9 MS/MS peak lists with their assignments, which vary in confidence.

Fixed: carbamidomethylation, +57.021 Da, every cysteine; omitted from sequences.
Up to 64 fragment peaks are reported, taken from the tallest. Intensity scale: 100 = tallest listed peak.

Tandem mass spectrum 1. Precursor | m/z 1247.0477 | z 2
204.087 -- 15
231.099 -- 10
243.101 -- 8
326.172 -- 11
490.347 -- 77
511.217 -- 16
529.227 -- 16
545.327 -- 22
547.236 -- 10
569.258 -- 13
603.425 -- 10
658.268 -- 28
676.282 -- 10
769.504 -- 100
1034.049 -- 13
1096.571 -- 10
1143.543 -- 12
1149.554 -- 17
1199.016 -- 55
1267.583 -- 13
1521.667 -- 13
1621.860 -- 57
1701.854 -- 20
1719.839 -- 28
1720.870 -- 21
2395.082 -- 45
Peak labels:
* 490.347 = y(4)
* 603.425 = y(5) +L
* 547.236 = b(6)
* 676.282 = b(7) +E
* 769.504 = y(7)-H3PO4
* 1719.839 = y(15)-H3PO4
* 529.227 = b(6)-H2O
* 658.268 = b(7)-H2O
* 231.099 = internal ET
* 326.172 = internal EPV
* 569.258 = internal PVEQD
Leading candidate: SGTAETEPVEQDS[Phospho]SQPS[Phospho]LPLVR[Label:13C(6)], 35% or SGTAETEPVEQDSS[Phospho]QPS[Phospho]LPLVR[Label:13C(6)], 25%

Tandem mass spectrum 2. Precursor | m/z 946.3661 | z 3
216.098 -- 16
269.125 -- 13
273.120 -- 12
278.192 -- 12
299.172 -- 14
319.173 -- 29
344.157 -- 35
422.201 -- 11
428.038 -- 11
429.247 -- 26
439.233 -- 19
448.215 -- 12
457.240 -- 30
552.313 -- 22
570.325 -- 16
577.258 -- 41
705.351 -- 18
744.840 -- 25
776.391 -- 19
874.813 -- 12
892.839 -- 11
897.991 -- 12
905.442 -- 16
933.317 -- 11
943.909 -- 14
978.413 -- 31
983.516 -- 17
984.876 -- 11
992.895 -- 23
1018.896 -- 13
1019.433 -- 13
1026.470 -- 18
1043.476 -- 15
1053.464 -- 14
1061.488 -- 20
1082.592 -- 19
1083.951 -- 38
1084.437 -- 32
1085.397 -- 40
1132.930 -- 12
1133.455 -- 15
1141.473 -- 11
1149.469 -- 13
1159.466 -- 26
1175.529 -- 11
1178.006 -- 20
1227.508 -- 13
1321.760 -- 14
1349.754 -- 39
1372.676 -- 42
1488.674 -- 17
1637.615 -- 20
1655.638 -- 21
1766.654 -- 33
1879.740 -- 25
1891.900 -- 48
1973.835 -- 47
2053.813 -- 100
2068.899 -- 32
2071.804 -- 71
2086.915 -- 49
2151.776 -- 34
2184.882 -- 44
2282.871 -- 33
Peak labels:
* 319.173 = y(3) +GSR
* 448.215 = y(4) +E
* 577.258 = y(5) +E
* 705.351 = y(6) +K
* 776.391 = y(7) +A
* 1159.466 = y(10) +SS[Phospho]E
* 344.157 = b(4)
* 457.240 = b(5) +L
* 570.325 = b(6) +L
* 216.098 = y(4)-NH3++
* 1061.488 = y(10)-H3PO4
* 1085.397 = y(19)-H3PO4++
* 2282.871 = y(20)-H3PO4
* 269.125 = b(3)-H2O
* 439.233 = b(5)-H2O
* 552.313 = b(6)-H2O
* 429.247 = a(5)
* 273.120 = internal SQG
* 299.172 = internal QGL
Leading candidate: ASQGLLSSIENS[Phospho]ES[Phospho]DSS[Phospho]EAKEEGSR, 15% or ASQGLLSS[Phospho]IENSES[Phospho]DSS[Phospho]EAKEEGSR, 15% or ASQGLLSSIENS[Phospho]ES[Phospho]DS[Phospho]SEAKEEGSR, 10% or ASQGLLSS[Phospho]IENS[Phospho]ESDSS[Phospho]EAKEEGSR, 10%

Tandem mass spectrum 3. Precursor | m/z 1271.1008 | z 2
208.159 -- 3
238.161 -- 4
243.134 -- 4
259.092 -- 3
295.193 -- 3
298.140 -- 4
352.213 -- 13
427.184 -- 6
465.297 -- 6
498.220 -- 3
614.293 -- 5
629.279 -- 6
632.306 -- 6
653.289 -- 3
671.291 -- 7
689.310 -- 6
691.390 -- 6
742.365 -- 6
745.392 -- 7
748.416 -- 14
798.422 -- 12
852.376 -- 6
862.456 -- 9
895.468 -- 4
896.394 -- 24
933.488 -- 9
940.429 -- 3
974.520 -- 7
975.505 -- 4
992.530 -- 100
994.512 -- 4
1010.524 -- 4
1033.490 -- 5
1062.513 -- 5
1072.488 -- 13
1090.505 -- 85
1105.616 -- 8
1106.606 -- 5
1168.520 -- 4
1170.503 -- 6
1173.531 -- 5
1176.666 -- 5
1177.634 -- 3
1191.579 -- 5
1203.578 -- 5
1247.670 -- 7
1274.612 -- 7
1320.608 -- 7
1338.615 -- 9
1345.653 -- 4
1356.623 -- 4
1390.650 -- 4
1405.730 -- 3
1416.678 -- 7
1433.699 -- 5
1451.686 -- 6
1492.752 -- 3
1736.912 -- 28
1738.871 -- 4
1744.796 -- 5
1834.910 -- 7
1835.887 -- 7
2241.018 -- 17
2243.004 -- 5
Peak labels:
* 238.161 = y(2) +GR[Label:13C(6)]
* 896.394 = y(8)
* 1090.505 = y(10) +PP
* 1203.578 = y(11) +L
* 1274.612 = y(12) +A
* 1345.653 = y(13) +A
* 1416.678 = y(14) +A
* 1834.910 = y(18)
* 1338.615 = b(15)
* 1451.686 = b(16) +L
* 798.422 = y(8)-H3PO4
* 895.468 = y(9)-H3PO4
* 992.530 = y(10)-H3PO4
* 1072.488 = y(10)-H2O
* 1105.616 = y(11)-H3PO4
* 1176.666 = y(12)-H3PO4
* 1247.670 = y(13)-H3PO4
* 1405.730 = y(15)-H3PO4
* 1736.912 = y(18)-H3PO4
* 689.310 = b(8)-H2O
* 1320.608 = b(15)-H2O
* 1433.699 = b(16)-H2O
Leading candidate: VSSSSGTTPFSSAAALPPGSYAS[Phospho]LGR[Label:13C(6)], 65% or VSSSSGTTPFSSAAALPPGS[Phospho]YASLGR[Label:13C(6)], 20%
Source protein: CLIP-associating protein 1 (CLASP1, Q7Z460); Residues: 614-639; Organism: Homo sapiens

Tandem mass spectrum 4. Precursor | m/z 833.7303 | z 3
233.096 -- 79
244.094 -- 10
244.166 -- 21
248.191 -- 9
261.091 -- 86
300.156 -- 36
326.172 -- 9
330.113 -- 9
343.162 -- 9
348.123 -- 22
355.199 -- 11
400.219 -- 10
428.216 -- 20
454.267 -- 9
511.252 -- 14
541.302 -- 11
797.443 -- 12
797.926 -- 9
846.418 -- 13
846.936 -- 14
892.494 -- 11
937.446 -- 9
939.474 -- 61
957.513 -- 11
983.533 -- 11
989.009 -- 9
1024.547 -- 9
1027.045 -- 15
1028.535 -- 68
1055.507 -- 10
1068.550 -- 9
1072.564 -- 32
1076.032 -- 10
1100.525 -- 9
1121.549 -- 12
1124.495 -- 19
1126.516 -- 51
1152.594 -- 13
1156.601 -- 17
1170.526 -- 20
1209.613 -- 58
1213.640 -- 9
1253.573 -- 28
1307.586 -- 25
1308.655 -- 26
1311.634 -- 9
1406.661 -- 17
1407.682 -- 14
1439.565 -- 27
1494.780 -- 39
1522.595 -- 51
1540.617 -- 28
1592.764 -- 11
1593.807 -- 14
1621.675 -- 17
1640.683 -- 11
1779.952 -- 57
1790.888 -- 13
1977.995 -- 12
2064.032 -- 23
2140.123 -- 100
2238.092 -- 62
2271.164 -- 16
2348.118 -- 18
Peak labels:
* 244.166 = y(2) +PK
* 1055.507 = y(9)
* 1170.526 = y(10) +D
* 1307.586 = y(11) +H
* 1406.661 = y(12) +V
* 1592.764 = y(14) +SV
* 846.418 = y(15)++ +V
* 1790.888 = y(16) +V
* 939.474 = y(17)++ +S
* 989.009 = y(18)++ +V
* 2064.032 = y(19) +S
* 1076.032 = y(20)++ +S
* 2238.092 = y(21) +S
* 261.091 = b(2) +ME
* 348.123 = b(3) +S
* 957.513 = y(9)-H3PO4
* 1072.564 = y(10)-H3PO4
* 1209.613 = y(11)-H3PO4
* 1494.780 = y(14)-H3PO4
* 1779.952 = y(17)-H3PO4
* 983.533 = y(19)-H3PO4++
* 1027.045 = y(20)-H3PO4++
* 2140.123 = y(21)-H3PO4
* 330.113 = b(3)-H2O
* 233.096 = a(2)
Leading candidate: MESSSVSVVSVVHDTSTELLS[Phospho]PK with an M+1 precursor, 35% or MESSSVSVVSVVHDTS[Phospho]TELLSPK with an M+1 precursor, 30% or MESSSVSVVSVVHDTST[Phospho]ELLSPK with an M+1 precursor, 25% or MESSSVSVVSVVHDT[Phospho]STELLSPK with an M+1 precursor, 5%
Source protein: Zinc finger MYM-type protein 1 (ZMYM1, Q5SVZ6); Residues: 316-338; Organism: Homo sapiens

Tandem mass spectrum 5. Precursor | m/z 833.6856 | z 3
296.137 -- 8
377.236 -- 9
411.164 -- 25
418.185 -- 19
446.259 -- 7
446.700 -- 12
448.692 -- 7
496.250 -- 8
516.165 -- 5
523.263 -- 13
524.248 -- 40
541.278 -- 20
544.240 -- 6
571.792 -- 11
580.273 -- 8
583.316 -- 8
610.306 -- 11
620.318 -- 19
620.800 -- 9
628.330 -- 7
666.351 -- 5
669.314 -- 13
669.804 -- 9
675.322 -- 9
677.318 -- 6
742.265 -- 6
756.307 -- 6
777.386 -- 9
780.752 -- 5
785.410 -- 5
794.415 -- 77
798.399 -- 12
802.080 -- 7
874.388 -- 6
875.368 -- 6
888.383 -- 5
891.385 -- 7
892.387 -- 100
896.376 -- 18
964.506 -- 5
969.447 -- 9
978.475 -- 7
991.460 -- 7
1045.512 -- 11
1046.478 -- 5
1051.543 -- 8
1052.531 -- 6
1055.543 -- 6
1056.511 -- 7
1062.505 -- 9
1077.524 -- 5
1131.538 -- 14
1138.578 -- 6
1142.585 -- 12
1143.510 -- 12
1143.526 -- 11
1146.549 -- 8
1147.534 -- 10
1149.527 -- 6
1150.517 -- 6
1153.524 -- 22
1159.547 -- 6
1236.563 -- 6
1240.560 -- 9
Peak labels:
* 377.236 = y(3) +PEK[Label:2H(4)]
* 544.240 = y(4) +S[Phospho]
* 892.387 = y(7) +PNH
* 446.700 = y(7)++
* 991.460 = y(8) +V
* 1062.505 = y(9) +A
* 1149.527 = y(10) +S
* 296.137 = b(3) +HGT
* 411.164 = b(4) +D
* 524.248 = b(5) +L
* 446.259 = y(4)-H3PO4
* 583.316 = y(5)-H3PO4
* 794.415 = y(7)-H3PO4
* 874.388 = y(7)-H2O
* 875.368 = y(7)-NH3
* 964.506 = y(9)-H3PO4
* 1051.543 = y(10)-H3PO4
* 496.250 = a(5)
* 516.165 = internal PNHS[Phospho]
Leading candidate: HGTDLWIDNMS[Phospho]SAVPNHS[Phospho]PEK[Label:2H(4)], 90% or HGTDLWIDNMSS[Phospho]AVPNHS[Phospho]PEK[Label:2H(4)], 10%
Share of listed intensity explained: 45%; Source protein: ADP-ribosylation factor GTPase-activating protein 2 (ARFGAP2, Q8N6H7); Residues: 129-149; Organism: Homo sapiens; Stretches of unproven order: H1-T3, W6-S11, P15-H17, P19-K21

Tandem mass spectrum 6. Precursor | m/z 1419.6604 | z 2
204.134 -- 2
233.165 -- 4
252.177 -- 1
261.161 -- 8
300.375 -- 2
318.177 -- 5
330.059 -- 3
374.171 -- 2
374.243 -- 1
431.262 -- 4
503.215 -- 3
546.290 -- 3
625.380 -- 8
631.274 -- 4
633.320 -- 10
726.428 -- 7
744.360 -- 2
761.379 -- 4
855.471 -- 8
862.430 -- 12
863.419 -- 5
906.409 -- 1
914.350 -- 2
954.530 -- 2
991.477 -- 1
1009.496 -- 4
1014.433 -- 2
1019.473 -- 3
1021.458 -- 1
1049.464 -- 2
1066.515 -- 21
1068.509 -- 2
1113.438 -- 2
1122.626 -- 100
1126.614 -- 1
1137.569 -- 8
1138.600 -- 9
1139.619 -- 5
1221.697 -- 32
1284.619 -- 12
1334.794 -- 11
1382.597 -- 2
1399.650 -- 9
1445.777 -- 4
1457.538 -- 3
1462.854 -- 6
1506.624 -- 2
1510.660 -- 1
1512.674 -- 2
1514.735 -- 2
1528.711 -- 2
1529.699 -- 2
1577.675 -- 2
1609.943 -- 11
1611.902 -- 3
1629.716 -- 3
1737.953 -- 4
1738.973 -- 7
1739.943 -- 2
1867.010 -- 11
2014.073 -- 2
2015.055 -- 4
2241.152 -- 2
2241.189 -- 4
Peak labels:
* 204.134 = y(2) +GK
* 318.177 = y(3) +N
* 431.262 = y(4) +L
* 546.290 = y(5) +D
* 633.320 = y(6) +S
* 761.379 = y(7) +Q
* 862.430 = y(8) +T
* 1009.496 = y(9) +F
* 1066.515 = y(10) +G
* 1284.619 = y(12) +FA
* 1399.650 = y(13) +D
* 744.360 = y(7)-NH3
* 991.477 = y(9)-H2O
* 374.243 = internal IFI
Leading candidate: RIFIEDTDSETEDFAGFTQSDLNGK with an M+3 precursor, 99%
Share of listed intensity explained: 22%; Source protein: Cell division cycle-associated 7-like protein (CDCA7L, Q96GN5); Residues: 71-95; Organism: Homo sapiens; Stretches of unproven order: R1-E12, F14-A15, G24-K25

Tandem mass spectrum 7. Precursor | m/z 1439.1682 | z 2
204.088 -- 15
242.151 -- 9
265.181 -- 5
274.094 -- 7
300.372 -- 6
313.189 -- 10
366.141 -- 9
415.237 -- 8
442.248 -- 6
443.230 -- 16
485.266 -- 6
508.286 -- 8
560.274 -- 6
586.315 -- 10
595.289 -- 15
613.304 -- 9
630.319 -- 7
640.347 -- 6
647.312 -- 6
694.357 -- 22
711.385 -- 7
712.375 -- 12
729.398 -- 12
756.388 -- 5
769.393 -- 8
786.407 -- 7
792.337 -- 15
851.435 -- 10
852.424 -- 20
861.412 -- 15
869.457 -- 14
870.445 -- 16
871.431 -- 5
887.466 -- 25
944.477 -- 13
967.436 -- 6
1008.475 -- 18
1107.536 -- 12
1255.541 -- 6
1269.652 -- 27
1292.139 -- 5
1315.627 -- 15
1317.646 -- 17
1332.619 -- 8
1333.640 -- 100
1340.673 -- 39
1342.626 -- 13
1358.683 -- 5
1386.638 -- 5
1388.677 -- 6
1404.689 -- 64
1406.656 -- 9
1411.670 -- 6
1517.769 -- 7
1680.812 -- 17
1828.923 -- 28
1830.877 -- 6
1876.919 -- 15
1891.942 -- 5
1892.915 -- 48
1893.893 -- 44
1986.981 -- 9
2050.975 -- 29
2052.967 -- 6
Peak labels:
* 265.181 = y(2) +NK[Label:2H(4)]
* 485.266 = y(4) +GY
* 586.315 = y(5) +T
* 861.412 = y(7) +M[Oxidation]Q
* 1008.475 = y(8) +F
* 1107.536 = y(9) +V
* 1333.640 = y(11) +PE
* 1404.689 = y(12) +A
* 1517.769 = y(13) +I
* 1680.812 = y(14) +Y
* 1892.915 = y(16) +PD
* 2050.975 = y(18) +GT
* 242.151 = b(2) +QL
* 313.189 = b(3) +A
* 944.477 = y(8)-CH4SO
* 1315.627 = y(11)-H2O
* 1340.673 = y(12)-CH4SO
* 1986.981 = y(18)-CH4SO
* 442.248 = b(4)-H2O
* 443.230 = b(4)-NH3
* 630.319 = b(6)-H3PO4
* 729.398 = b(7)-H3PO4
* 786.407 = b(8)-H3PO4
* 887.466 = b(9)-H3PO4
* 967.436 = b(9)-H2O
* 560.274 = internal PDYIA
Leading candidate: QLAFS[Phospho]TVGTPDYIAPEVFM[Oxidation]QTGYNK[Label:2H(4)], 60% or QLAFST[Phospho]VGTPDYIAPEVFM[Oxidation]QTGYNK[Label:2H(4)], 40%
Source protein: Serine/threonine-protein kinase 38 (STK38, Q15208); Residues: 277-301; Organism: Homo sapiens

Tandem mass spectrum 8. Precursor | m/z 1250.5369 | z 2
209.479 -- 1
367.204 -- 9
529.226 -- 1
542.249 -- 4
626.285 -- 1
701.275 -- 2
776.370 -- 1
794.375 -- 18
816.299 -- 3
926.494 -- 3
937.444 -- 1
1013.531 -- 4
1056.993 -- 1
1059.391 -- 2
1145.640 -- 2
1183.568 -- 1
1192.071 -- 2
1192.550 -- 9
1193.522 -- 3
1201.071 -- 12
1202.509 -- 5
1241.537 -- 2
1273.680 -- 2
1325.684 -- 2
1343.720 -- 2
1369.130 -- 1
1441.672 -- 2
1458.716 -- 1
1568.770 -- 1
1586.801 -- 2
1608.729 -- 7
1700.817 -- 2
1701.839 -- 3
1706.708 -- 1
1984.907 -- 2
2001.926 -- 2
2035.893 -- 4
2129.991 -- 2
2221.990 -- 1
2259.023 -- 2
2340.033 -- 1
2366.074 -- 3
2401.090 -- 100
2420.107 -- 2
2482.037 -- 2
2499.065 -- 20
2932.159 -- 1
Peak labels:
* 367.204 = y(3) +GER[Label:13C(6)]
* 626.285 = y(6) +GSD
* 794.375 = y(8) +PA
* 926.494 = y(9) +K[Label:2H(4)]
* 1013.531 = y(10) +S
* 1145.640 = y(11) +K[Label:2H(4)]
* 1441.672 = y(13) +S[Phospho]E
* 529.226 = b(5)
* 701.275 = b(7) +GD
* 816.299 = b(8) +D
* 1059.391 = b(10) +QD
* 1706.708 = b(15)
* 776.370 = y(8)-H2O
* 1343.720 = y(13)-H3PO4
* 1586.801 = y(15)-H3PO4
* 1701.839 = y(16)-H3PO4
* 937.444 = y(18)-H3PO4++
* 2001.926 = y(19)-H3PO4
* 1608.729 = b(15)-H3PO4
* 2035.893 = b(20)-H3PO4
* 1241.537 = prec-H2O++
Leading candidate: AAEEQGDDQDS[Phospho]EK[Label:2H(4)]SK[Label:2H(4)]PAGSDGER[Label:13C(6)], 99%
Share of listed intensity explained: 28%; Source protein: Heterogeneous nuclear ribonucleoprotein U-like protein 2 (HNRNPUL2, Q1KMD3); Residues: 175-197; Organism: Homo sapiens; Stretches of unproven order: A1-Q5, G6-D7, Q9-D10, S11-E12, P16-A17, G18-D20, G21-R23

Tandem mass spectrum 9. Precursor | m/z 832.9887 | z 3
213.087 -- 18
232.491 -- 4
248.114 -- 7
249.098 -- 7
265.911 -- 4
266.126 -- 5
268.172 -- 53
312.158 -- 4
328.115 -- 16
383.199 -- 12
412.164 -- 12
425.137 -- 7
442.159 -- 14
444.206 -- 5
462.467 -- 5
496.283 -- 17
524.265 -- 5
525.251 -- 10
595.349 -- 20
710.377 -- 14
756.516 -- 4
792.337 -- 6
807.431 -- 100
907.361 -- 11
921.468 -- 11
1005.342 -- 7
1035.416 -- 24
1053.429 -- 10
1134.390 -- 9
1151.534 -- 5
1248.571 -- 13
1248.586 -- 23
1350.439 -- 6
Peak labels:
* 268.172 = y(2) +SR[Label:13C(6)]
* 383.199 = y(3) +D
* 496.283 = y(4) +L
* 595.349 = y(5) +V
* 710.377 = y(6) +D
* 807.431 = y(7) +P
* 921.468 = y(8) +N
* 1151.534 = y(10) +DD
* 1248.586 = y(11) +P
* 266.126 = b(2) +QH
* 248.114 = b(2)-H2O
* 249.098 = b(2)-NH3
* 412.164 = b(3)-NH3
* 524.265 = b(4)-H2O
* 525.251 = b(4)-NH3
* 213.087 = internal PD
* 312.158 = internal PDV
* 328.115 = internal PDD
* 442.159 = internal PDDN
Leading candidate: QHYLS[Phospho]S[Phospho]EDEPDDNPDVLDSR[Label:13C(6)], 98%
Share of listed intensity explained: 75%; Source protein: Biorientation of chromosomes in cell division protein 1-like 1 (BOD1L1, Q8NFC6); Residues: 2775-2794; Organism: Homo sapiens; Stretches of unproven order: Q1-H2, Y3-E9, S19-R20

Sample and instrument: This one is from Homo sapiens. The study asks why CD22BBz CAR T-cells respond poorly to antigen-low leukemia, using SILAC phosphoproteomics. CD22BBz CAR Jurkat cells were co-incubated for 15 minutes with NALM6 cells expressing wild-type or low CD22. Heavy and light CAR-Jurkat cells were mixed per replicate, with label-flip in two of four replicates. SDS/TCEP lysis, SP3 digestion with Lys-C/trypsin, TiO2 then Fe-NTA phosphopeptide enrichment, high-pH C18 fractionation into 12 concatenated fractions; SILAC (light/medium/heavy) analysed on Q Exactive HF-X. Digest: trypsin. Mass spectrometer: Q Exactive HF-X. The software merged each recognised isotope cluster into one peak at charge 1.